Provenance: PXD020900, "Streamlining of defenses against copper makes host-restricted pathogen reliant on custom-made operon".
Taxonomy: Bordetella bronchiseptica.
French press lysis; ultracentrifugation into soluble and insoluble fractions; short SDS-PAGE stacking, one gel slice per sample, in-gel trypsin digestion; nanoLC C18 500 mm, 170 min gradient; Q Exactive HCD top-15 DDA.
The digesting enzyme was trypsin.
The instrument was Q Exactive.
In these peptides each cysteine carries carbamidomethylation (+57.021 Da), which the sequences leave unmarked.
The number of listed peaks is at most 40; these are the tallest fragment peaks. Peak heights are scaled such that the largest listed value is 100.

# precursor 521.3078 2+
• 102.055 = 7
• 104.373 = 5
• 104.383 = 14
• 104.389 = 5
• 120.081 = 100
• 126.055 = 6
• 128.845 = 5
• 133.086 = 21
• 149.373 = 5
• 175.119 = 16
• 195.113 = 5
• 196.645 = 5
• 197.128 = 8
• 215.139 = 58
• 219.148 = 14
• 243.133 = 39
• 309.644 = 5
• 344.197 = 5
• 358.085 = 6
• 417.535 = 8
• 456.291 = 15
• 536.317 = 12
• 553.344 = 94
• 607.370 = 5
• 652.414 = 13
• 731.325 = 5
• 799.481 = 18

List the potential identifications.
ELFVPPALR
Confidence: 0.99

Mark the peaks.
| m/z | ion |
|---|---|
| 175.119 | y1 |
| 456.291 | y4 |
| 553.344 | y5 |
| 652.414 | y6 |
| 799.481 | y7 |
| 243.133 | b2 |
| 536.317 | y5-NH3 |
| 102.055 | a1 |
| 215.139 | a2 |
| 195.113 | internal-PP |
| 197.128 | internal-VP |
| 344.197 | internal-FVP |
| 120.081 | imm(F) |

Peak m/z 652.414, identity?
The m/z 652.414 peak is y6, meaning the last 6 residues (VPPALR), charge 1+.